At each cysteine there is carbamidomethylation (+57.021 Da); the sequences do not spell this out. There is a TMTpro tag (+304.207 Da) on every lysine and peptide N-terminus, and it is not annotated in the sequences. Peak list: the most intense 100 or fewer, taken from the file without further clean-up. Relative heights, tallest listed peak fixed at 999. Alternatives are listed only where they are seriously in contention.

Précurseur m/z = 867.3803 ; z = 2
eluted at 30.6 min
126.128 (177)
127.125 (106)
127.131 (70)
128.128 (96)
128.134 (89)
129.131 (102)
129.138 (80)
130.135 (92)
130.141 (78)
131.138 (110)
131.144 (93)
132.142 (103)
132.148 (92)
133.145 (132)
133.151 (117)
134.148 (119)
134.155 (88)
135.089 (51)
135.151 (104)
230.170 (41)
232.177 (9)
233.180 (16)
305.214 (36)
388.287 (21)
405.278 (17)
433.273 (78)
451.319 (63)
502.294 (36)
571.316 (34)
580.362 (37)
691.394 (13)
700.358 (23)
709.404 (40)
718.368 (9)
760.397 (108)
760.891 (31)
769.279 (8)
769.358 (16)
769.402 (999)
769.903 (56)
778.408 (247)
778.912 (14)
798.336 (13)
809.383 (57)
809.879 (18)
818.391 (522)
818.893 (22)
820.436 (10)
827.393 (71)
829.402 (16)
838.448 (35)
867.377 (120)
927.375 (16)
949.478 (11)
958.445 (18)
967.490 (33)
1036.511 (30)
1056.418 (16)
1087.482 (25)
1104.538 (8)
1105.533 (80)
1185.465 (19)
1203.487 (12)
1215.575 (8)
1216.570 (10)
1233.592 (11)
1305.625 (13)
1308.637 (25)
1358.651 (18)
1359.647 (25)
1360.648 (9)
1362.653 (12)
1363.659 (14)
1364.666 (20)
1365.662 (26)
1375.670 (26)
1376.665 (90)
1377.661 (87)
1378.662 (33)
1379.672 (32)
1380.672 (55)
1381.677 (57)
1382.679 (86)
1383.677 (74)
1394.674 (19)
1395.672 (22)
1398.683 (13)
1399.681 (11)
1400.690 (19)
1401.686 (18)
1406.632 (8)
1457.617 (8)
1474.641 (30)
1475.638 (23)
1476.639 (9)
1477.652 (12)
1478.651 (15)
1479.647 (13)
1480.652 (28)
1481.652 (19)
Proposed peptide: QS(+79.97)S(+79.97)EEEEK (0.99)
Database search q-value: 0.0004
Organism: Homo sapiens
Precursor neutral mass: 1732.746 Da
Order not shown by the fragments: none
Ions assigned: 818.391 is p-H3PO4^2+, 126.128 is reporter ion, 133.145 is reporter ion, 867.377 is p^2+, 134.148 is reporter ion, 133.151 is reporter ion, 131.138 is reporter ion, 127.125 is reporter ion, 135.151 is reporter ion, 132.142 is reporter ion, 129.131 is reporter ion, 128.128 is reporter ion, 131.144 is reporter ion, 132.148 is reporter ion, 130.135 is reporter ion, 128.134 is reporter ion, 134.155 is reporter ion, 129.138 is reporter ion, 433.273 is b_1, 130.141 is reporter ion, 127.131 is reporter ion, 451.319 is y_1, 709.404 is y_3, 580.362 is y_2, 502.294 is b_2-H3PO4, 305.214 is cleaved tag, 838.448 is y_4, 967.490 is y_5, 1036.511 is y_6-H3PO4, 818.893 is p-H3PO4^2+ M+1, 1185.465 is b_7-H3PO4, 405.278 is a_1, 927.375 is b_5-H3PO4, 1056.418 is b_6-H3PO4, 691.394 is y_3-H2O, 798.336 is b_4-H3PO4, 949.478 is y_5-H2O, 820.436 is y_4-H2O

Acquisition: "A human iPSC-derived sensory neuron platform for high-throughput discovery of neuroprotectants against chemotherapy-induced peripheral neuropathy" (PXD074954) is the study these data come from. The sample was prepared from Homo sapiens. Proteins were subjected to digestion with trypsin. Run on Orbitrap Ascend, fragmented with HCD.